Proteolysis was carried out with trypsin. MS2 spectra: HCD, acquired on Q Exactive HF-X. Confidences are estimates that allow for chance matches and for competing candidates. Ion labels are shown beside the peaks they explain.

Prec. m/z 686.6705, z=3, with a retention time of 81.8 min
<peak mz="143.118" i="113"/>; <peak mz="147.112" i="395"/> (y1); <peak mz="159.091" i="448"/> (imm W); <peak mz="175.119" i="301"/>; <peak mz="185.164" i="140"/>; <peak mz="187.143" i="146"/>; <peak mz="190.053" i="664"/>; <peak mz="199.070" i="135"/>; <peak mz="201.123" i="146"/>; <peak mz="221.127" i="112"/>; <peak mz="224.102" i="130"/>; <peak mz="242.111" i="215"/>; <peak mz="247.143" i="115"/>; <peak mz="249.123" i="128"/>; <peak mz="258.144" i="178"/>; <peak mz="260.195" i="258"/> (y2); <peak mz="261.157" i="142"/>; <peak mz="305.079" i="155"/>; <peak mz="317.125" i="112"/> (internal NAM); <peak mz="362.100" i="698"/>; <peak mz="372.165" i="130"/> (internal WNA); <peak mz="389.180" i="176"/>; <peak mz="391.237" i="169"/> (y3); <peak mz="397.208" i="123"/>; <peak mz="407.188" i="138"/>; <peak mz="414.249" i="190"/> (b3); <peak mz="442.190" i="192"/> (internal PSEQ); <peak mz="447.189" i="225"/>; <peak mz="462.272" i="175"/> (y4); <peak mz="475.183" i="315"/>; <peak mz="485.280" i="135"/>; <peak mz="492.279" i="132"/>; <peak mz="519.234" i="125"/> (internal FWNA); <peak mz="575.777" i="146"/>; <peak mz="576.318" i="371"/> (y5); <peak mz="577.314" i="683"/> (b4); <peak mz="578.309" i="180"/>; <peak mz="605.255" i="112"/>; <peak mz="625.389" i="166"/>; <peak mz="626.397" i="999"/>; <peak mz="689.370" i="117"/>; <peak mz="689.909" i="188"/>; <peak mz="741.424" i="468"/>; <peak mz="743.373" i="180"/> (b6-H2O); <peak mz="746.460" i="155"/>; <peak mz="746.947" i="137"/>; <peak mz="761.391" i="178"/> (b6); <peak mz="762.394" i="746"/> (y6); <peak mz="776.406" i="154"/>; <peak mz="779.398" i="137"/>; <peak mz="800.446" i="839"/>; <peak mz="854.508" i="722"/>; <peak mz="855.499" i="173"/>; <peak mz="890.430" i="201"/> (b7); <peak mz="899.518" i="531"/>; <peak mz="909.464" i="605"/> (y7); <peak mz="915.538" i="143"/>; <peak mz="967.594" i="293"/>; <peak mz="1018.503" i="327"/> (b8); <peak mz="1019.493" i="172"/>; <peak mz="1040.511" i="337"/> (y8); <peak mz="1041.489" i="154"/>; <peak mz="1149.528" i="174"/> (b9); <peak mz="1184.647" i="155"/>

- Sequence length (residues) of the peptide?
  Length: 16 residues.

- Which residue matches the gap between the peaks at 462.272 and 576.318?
  The gap comes to 114.046. The residue that fits is asparagine (N), residue mass 114.043.

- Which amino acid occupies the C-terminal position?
  Lysine (K).

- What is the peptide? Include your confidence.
  1. KWVYPSEQMFWNAMLK (prob. 0.99)